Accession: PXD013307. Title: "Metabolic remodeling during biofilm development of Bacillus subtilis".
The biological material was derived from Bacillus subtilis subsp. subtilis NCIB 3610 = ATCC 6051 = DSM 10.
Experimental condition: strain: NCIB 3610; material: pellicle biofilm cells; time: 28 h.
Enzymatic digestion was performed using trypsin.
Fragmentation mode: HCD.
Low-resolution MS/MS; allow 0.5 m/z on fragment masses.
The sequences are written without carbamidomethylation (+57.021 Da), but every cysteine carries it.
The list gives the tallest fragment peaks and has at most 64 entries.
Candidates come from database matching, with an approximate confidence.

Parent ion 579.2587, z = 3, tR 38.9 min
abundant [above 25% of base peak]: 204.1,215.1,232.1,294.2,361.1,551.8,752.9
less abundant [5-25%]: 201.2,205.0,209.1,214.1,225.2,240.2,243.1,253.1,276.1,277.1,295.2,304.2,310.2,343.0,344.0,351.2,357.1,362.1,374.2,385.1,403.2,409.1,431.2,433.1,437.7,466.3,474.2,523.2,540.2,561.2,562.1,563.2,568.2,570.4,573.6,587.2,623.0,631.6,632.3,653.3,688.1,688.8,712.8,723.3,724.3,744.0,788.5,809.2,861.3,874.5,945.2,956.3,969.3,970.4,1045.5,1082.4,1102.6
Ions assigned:
* 294.2 = y2
* 204.1 = a2
* 361.1 = b3
* 232.1 = b2
* 551.8 = y10++
* 752.9 = y13++
* 409.1 = y3
* 632.3 = y11++
* 1102.6 = y10
* 724.3 = y6
* 276.1 = y2-H2O
* 573.6 = precursor-H2O+++
* 744.0 = y13-H2O++
* 653.3 = y5
* 540.2 = y4
* 523.2 = y9++ or y4-NH3
* 788.5 = y14++
* 688.8 = y12++
* 1045.5 = y9
* 861.3 = y7
* 362.1 = b3 iso1
* 431.2 = y7++
* 474.2 = b4
* 712.8 = b13-H2O++
* 214.1 = b2-H2O
* 343.0 = b3-H2O
Matches: {"CAELCGPSHALMDFK": "very strong, 99%"}
Mods: only the fixed ones; Elemental formula: C73H114N20O23S3; Precursor mass error: +0.9 ppm; Explained intensity: 63%; Cleavages seen: 12 of 14; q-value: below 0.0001; Protein match: Cytochrome c oxidase subunit 2 (ctaC, P24011); Residues: 217-231; Organism: Bacillus subtilis; Neutral mass: 1734.754 Da; Order taken from the database: P7-S8, F14-K15